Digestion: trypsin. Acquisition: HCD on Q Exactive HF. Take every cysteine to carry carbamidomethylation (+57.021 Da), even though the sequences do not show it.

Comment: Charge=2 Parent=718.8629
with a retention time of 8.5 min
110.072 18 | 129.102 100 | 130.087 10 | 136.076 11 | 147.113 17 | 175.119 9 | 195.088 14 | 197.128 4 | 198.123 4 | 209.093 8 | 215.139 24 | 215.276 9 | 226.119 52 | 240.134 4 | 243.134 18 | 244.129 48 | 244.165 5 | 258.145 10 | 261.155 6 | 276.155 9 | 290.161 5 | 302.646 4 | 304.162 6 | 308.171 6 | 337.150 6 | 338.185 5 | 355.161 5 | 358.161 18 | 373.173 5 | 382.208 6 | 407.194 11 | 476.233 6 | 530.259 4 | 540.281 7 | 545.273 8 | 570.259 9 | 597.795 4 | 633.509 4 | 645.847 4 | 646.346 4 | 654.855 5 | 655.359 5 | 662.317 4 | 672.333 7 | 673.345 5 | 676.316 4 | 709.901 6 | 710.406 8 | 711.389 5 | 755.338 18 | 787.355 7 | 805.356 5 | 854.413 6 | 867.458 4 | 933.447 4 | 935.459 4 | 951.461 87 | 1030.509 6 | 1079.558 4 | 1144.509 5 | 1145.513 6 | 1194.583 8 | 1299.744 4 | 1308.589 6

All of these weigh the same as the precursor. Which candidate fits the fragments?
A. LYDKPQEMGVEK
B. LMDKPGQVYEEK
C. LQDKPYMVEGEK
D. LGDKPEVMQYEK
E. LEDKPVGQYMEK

E, i.e. LEDKPVGQYMEK. Count the b and y ions that match: 3 for A, 3 for B, 3 for C, 3 for D and 16 for E.

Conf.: almost certain, 99%
Fragment annotation: y1-H2O at 129.102, y8 at 951.461, int. DK at 244.129, a2 at 215.139, b2 at 243.134, y6 at 755.338, b3 at 358.161, y1 at 147.113, y3 at 407.194, imm Y at 136.076, y1-NH3 at 130.087, y2-H2O at 258.145, y4 at 570.259, y2 at 276.155, int. PVGQY at 545.273, y10 at 1194.583, y9++ at 540.281, int. PVGQ at 382.208, y8++ at 476.233, y7 at 854.413, int. EDK-H2O at 355.161, int. EDK at 373.173, y10++ at 597.795, y8-H2O at 933.447, int. PV at 197.128, int. PVGQYM at 676.316, y9 at 1079.558, b8 at 867.458, y11++ at 662.317
Likely interfering peptide: KYDEIDAAPEER [z=2] - y1 at 175.119, y2 at 304.162, y4 at 530.259, y6 at 672.333, y7 at 787.355, y10 at 1144.509